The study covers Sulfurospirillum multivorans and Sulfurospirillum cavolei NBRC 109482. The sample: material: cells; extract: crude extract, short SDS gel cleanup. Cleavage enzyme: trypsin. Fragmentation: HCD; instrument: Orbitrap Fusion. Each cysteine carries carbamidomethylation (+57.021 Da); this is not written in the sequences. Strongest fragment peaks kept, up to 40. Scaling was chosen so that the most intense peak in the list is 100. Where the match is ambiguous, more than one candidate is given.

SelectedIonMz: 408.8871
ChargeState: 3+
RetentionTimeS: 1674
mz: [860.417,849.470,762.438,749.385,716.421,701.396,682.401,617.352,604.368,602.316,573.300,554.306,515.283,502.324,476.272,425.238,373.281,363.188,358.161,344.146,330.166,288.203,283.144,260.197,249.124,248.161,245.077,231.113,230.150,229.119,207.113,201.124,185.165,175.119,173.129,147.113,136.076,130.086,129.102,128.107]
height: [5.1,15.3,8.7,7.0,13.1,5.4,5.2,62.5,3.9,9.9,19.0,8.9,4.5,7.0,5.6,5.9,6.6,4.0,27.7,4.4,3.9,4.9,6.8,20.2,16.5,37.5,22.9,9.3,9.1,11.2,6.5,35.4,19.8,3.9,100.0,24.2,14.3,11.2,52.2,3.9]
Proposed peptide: VEFSGTKLDTK - confident
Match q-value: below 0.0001
Marked peaks: y1 147.113 | y2 248.161 | y3 363.188 | y4 476.272 | y5 604.368 | y7 762.438 | y8 849.470 | y8++ 425.238 | b2 229.119 | b7 749.385 | y1-H2O 129.102 | y1-NH3 130.086 | y2-H2O 230.150 | a2 201.124 | int LDT 330.166
Probable second peptide in the scan: TVDEIIK [z=2] - y2 260.197 | y3 373.281 | y4 502.324 | y5 617.352 | y6 716.421